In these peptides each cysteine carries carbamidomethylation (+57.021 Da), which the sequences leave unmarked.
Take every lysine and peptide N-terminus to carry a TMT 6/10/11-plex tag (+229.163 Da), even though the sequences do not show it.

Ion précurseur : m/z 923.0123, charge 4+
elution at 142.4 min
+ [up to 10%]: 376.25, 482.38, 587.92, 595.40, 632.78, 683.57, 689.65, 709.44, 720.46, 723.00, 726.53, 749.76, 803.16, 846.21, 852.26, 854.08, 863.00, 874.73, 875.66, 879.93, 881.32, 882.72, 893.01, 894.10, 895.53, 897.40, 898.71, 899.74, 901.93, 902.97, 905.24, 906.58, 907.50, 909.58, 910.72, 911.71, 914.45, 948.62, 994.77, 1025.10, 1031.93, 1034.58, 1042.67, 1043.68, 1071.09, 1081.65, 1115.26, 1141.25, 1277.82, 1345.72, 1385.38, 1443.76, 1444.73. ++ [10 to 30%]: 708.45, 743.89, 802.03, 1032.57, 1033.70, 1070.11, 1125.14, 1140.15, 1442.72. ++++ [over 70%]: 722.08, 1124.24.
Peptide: RPHTVAPWPPAYPPVTSYPPLSQPDLLPIPR
Confidence: 99%
PTMs: only the fixed ones
Formula: C173[13C]4H267N42[15N]O43
Precursor error: +1.9 ppm
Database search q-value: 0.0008
Organism: Homo sapiens
Neutral mass: 3688.020 Da
Peak labels: 482.38 = y4, 595.40 = y5, 708.45 = y6, 709.44 = y6 isotope, 722.08 = y13++, 743.89 = b18-H2O+++, 802.03 = b12++, 897.40 = y16++, 948.62 = b15++, 1032.57 = b26+++, 1033.70 = b17-H2O++, 1042.67 = b17++, 1070.11 = b27+++, 1124.24 = b18++, 1140.15 = b29+++, 1277.82 = b21++, 1345.72 = y12, 1385.38 = b23++, 1442.72 = y13, 1443.76 = y13 isotope

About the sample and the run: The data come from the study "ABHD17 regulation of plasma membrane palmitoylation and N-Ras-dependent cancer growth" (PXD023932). Taxonomy: Homo sapiens. Sample details: strain: OCI-AML3; material: cells. Digestion enzyme: trypsin. Fragmented using CID. Low-resolution MS/MS; allow 0.5 m/z on fragment masses.